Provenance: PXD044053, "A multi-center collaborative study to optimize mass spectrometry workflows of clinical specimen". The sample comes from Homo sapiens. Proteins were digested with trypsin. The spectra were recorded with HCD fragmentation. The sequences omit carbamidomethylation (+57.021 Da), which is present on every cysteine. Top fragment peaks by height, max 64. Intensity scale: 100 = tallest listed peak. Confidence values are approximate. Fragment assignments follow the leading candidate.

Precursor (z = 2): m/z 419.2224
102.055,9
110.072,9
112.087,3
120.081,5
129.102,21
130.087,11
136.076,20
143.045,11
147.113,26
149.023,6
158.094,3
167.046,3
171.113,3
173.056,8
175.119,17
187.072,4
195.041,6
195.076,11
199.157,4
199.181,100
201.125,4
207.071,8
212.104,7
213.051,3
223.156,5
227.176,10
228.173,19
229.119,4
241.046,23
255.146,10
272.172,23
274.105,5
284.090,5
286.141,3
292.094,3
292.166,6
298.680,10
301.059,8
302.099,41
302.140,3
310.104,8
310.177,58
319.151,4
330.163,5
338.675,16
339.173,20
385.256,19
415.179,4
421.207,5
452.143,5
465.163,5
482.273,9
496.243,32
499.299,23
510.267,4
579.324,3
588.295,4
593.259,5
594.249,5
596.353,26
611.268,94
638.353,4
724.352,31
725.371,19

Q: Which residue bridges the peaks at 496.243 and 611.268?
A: Gap of 115.025 observed, consistent with residue mass 115.027 for aspartate (D).

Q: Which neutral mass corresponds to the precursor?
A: Take the m/z, subtract 1.00728, multiply what remains by 2, and you get 836.430 Da.

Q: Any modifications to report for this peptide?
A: None.

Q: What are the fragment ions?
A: 147.113 y1; 310.177 y2; 496.243 y4; 611.268 y5; 724.352 y6; 227.176 b2; 129.102 y1-H2O; 130.087 y1-NH3; 292.166 y2-H2O; 421.207 y3-H2O; 593.259 y5-H2O; 199.181 a2; 173.056 DG internal; 187.072 GE internal; 201.125 ID-CO internal; 229.119 ID internal; 284.090 DGE-H2O internal; 286.141 IDG internal; 302.099 DGE internal; 465.163 DGEY internal; 102.055 Imm-E; 136.076 Imm-Y

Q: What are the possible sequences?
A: LIDGEYK (99%)

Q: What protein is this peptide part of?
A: Inter-alpha-trypsin inhibitor heavy chain H5 (ITIH5, Q86UX2), residues 914 to 920.

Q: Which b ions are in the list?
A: b2.

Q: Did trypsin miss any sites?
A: None were missed.